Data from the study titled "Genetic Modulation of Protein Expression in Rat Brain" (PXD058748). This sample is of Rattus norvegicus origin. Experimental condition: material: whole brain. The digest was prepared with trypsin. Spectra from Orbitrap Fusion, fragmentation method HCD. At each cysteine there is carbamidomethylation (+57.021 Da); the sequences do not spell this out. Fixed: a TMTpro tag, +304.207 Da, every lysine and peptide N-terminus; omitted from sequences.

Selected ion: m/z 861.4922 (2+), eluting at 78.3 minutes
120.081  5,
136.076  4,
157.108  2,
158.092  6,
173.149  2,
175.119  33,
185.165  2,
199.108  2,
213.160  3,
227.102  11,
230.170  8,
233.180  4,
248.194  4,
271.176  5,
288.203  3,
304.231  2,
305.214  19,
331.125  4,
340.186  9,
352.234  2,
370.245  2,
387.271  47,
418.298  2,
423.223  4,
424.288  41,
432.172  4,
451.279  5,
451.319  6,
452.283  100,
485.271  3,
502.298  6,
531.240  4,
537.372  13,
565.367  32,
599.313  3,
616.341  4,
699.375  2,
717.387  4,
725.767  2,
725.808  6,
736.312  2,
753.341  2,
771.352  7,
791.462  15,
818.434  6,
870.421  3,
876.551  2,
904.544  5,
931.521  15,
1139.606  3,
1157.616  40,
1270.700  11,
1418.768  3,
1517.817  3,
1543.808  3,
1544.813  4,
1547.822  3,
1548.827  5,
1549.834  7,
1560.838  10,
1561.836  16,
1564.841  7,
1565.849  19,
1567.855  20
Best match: FIPEITTNDVLR
ID confidence: near certain, 99%
PTMs: only the fixed ones
Elemental formula: C72[13C]7H129N17[15N]2O23
Error: +0.8 ppm
Share of listed intensity explained: 73%
Bond coverage: 10 of 11
From protein: L-2-hydroxyglutarate dehydrogenase, mitochondrial (L2hgdh, D3ZVS2)
Measured neutral mass: 1720.970 Da
Annotated peaks: [(175.119, "y1"), (288.203, "y2"), (387.271, "y3"), (502.298, "y4"), (616.341, "y5"), (717.387, "y6"), (818.434, "y7"), (931.521, "y8"), (1157.616, "y10"), (1270.700, "y11"), (452.283, "b1"), (565.367, "b2"), (791.462, "b4"), (904.544, "b5"), (157.108, "y1-H2O"), (158.092, "y1-NH3"), (271.176, "y2-NH3"), (370.245, "y3-NH3"), (485.271, "y4-NH3"), (599.313, "y5-NH3"), (699.375, "y6-H2O"), (1139.606, "y10-H2O"), (424.288, "a1"), (537.372, "a2"), (876.551, "a5"), (185.165, "int. VL-CO"), (199.108, "int. PE-CO"), (213.160, "int. VL"), (227.102, "int. PE"), (331.125, "int. TND"), (340.186, "int. IPE"), (432.172, "int. TTND"), (120.081, "Imm-F"), (305.214, "cleaved tag")]